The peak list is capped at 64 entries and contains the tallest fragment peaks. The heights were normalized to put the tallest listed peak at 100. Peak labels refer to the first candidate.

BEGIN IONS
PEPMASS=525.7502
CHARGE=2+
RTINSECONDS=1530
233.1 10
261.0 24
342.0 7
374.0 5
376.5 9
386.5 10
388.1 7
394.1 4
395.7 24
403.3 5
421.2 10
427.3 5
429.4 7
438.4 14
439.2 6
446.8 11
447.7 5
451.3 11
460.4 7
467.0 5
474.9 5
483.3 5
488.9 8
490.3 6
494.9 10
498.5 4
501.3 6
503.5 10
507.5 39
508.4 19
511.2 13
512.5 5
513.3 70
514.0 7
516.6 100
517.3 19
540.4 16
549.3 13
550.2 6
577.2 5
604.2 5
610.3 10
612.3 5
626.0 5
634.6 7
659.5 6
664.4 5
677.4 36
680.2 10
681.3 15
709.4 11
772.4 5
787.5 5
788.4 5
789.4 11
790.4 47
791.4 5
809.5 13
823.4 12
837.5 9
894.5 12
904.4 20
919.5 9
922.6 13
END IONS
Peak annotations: 540.4 = y4, 677.4 = y5 +H, 790.4 = y6 +I, 395.7 = y6 2+, 919.5 = y7 +E, 460.4 = y7 2+, 261.0 = b2 +ME, 511.2 = b4 +IH, 612.3 = b5 +T, 904.4 = b7 +YE, 421.2 = y3-H2O, 659.5 = y5-H2O, 772.4 = y6-H2O, 233.1 = a2, 483.3 = a4, 516.6 = precursor-H2O 2+, 791.4 = y6 isotope
Candidate peptides:
1) MEIHTYEK (secure, 99%)
Modifications: none | Molecular formula: C46H71N11O15S | Theoretical neutral mass: 1049.4852 Da | Matched intensity: 41% | Backbone bonds with an ion: 6 of 7 | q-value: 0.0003 | Precursor neutral mass: 1049.486 Da | Order taken from the database: Y6-E7

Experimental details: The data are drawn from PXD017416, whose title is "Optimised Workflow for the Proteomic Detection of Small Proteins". The origin of the sample is Bacillus subtilis subsp. subtilis str. 168. Sample conditions: strain: 168 trp+; material: cells; extract: trypsin digest; method: LTQ Orbitrap Elite, CID. Peptides were generated by digestion with trypsin. Peptides were fragmented with CID. Fragment m/z values are accurate only to about 0.5.